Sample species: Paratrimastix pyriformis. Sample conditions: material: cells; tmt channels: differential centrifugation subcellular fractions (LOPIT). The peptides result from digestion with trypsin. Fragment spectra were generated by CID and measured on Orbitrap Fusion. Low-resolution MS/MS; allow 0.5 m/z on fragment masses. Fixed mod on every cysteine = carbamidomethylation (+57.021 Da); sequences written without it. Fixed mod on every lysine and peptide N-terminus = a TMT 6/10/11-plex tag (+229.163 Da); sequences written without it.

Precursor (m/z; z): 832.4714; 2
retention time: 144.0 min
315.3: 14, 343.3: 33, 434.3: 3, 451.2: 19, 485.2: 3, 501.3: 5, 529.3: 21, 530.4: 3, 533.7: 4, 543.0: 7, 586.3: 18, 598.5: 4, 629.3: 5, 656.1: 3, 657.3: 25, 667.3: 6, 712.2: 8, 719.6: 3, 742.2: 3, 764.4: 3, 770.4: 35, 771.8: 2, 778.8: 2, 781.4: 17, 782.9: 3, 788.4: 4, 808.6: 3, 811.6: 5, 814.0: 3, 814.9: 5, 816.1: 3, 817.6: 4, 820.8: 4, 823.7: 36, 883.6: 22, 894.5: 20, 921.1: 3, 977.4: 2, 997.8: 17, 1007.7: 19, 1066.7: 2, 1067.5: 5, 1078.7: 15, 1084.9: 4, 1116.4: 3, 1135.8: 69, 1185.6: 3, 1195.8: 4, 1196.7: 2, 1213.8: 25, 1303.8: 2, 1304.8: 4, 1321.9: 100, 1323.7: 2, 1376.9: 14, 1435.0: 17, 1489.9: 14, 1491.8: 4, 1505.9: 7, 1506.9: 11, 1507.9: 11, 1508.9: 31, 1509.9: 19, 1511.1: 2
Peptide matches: {"LWGALLNSEYLR": "99%"}
Mods: only the fixed ones
Precursor error: -0.8 ppm
Matched intensity: 75%
Cleavages seen: 11 of 11
From protein: E3 ubiquitin-protein ligase (PAPYR_5673, A0ABQ8UGX6)
Species: Paratrimastix pyriformis
Precursor neutral mass: 1662.928 Da
Peak labels: 451.2 (y3), 667.3 (y5), 781.4 (y6), 894.5 (y7), 1007.7 (y8), 1078.7 (y9), 1135.8 (y10), 1321.9 (y11), 343.3 (b1), 529.3 (b2), 586.3 (b3), 657.3 (b4), 770.4 (b5), 883.6 (b6), 997.8 (b7), 1084.9 (b8), 1213.8 (b9), 1376.9 (b10), 1489.9 (b11), 434.3 (y3-NH3), 764.4 (y6-NH3), 1303.8 (y11-H2O), 1304.8 (y11-NH3), 1066.7 (b8-H2O), 1195.8 (b9-H2O), 315.3 (a1), 501.3 (a2), 629.3 (a4), 823.7 (precursor-H2O++), 530.4 (b2 13C)